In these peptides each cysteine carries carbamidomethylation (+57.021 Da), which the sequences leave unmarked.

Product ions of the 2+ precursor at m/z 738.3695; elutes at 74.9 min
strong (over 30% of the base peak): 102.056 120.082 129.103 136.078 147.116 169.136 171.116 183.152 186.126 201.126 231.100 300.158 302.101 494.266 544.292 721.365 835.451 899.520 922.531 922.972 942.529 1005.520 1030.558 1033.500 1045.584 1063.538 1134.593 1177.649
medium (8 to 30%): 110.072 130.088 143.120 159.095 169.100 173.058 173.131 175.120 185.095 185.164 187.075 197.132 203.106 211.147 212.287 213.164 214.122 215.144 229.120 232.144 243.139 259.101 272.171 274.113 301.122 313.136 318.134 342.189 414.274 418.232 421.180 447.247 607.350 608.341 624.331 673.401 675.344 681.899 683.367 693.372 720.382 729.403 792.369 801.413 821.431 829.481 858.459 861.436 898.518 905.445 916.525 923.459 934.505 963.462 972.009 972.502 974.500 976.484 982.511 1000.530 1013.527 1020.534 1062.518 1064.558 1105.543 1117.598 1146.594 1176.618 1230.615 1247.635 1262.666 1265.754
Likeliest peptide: DGEEPLPMLPSYK
How sure: almost certain, 99%
Modifications: none | Formula: C66H102N14O22S | Monoisotopic mass: 1474.7014 Da | Precursor mass error: +15.6 ppm | Cleavages seen: 7 of 12 | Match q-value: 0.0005 | Source protein: DNA topoisomerase 2-alpha (TOP2A, P11388) | Protein positions: 881-893 | Neutral mass: 1474.724 Da | Specificity: one end was not made by the enzyme
Annotated peaks:
Imm-E 102.056
y1-H2O 129.103
y1-NH3 130.088
Imm-Y 136.078
y1 147.116
b2 173.058
b3 302.101
y7(2+) 418.232
y4 494.266
y5 607.350
y6-H2O 720.382
y6-NH3 721.365
y7 835.451
y9 1045.584

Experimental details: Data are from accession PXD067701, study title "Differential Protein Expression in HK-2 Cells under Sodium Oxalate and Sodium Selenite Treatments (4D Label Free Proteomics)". The analysed material came from Homo sapiens. The sample: strain: HK-2; material: cells. Cleaved with trypsin. The instrument in this experiment was Q Exactive; ions were fragmented by HCD.